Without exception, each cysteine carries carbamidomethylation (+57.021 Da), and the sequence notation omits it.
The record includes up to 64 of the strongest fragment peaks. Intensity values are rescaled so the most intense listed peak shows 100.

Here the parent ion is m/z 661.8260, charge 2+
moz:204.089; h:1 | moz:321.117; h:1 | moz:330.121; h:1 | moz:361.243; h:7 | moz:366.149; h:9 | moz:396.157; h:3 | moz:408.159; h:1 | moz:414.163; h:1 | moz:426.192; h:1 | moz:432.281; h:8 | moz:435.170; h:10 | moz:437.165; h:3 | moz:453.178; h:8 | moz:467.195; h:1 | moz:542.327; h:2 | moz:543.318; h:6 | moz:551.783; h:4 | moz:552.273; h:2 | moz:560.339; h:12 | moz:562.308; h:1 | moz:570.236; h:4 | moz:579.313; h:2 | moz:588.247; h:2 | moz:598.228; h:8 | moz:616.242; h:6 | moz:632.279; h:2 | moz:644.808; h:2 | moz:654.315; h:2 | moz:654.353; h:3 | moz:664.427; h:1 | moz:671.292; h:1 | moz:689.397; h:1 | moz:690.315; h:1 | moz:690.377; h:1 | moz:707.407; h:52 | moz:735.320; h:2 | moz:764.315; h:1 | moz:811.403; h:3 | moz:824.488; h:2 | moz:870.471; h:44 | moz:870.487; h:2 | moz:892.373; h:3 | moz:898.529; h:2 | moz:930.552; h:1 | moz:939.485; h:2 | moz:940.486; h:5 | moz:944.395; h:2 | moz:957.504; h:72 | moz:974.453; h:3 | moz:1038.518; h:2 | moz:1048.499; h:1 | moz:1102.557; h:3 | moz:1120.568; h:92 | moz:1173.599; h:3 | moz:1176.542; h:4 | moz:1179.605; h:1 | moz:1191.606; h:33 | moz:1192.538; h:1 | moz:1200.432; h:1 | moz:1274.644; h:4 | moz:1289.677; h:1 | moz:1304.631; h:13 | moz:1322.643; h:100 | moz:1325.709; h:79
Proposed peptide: MAYSYFQAK[+86.0368]K
Probability: 0.90
Modifications: hydroxyisobutyrylation on K9
Molecular formula: C62H91N13O17S
Mass error: -0.2 ppm
Matched intensity: 76%
Backbone bonds with an ion: 9 of 9
Source protein: Na(+)/H(+) exchange regulatory cofactor NHE-RF3 (Pdzk1, Q9JIL4)
Location: 458-467
Stretches of unproven order: none
Peak annotations: 361.243: y2; 432.281: y3; 560.339: y4; 707.407: y5; 870.471: y6; 957.504: y7; 1120.568: y8; 1191.606: y9; 366.149: b3; 453.178: b4; 616.242: b5; 1176.542: b9; 542.327: y4-18; 543.318: y4-17; 690.377: y5-17; 939.485: y7-18; 940.486: y7-17; 1102.557: y8-18; 551.783: y8-18^2+; 552.273: y8-17^2+; 1173.599: y9-18; 435.170: b4-18; 598.228: b5-18; 944.395: b8-18; 588.247: a5; 1322.643: p; 396.157: YSY-18 internal; 414.163: YSY internal

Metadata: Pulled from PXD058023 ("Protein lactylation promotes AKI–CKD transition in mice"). The sample was taken from Mus musculus. Sample conditions: material: kidney. Proteolysis was carried out with trypsin. These spectra were measured on timsTOF Pro. Peaks come from MaxQuant's processed lists, in which most multiply charged fragments are given as 1+.